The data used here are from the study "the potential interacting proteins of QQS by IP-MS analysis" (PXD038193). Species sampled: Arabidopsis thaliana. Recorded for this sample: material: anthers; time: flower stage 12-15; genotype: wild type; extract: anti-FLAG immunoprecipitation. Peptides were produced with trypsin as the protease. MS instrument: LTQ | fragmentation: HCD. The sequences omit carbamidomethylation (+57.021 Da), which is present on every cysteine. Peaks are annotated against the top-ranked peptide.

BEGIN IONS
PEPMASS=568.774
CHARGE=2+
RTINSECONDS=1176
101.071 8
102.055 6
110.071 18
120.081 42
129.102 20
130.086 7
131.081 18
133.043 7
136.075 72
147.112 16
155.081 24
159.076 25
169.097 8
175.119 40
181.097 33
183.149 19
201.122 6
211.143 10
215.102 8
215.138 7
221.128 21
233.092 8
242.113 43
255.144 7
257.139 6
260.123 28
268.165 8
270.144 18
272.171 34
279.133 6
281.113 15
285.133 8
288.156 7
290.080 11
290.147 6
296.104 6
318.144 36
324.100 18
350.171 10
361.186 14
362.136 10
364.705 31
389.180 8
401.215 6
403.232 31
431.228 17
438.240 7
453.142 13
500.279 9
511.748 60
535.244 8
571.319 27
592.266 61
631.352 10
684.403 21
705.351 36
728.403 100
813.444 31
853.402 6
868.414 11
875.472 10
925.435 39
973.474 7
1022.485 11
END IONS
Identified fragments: 102.055 (imm E) | 133.043 (imm C(cam)) | 136.075 (imm Y) | 175.119 (y1) | 255.144 (y2-NH3) | 272.171 (y2) | 296.104 (a2) | 324.100 (b2) | 401.215 (y3) | 453.142 (b3) | 500.279 (y4) | 571.319 (y5) | 684.403 (y6) | 813.444 (y7) | 973.474 (y8)
Matches:
1. YCEIAVEPR	99%
Mods: only the fixed ones; Theoretical neutral mass: 1135.5332 Da; Explained intensity: 24%; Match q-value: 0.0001; Neutral mass: 1135.533 Da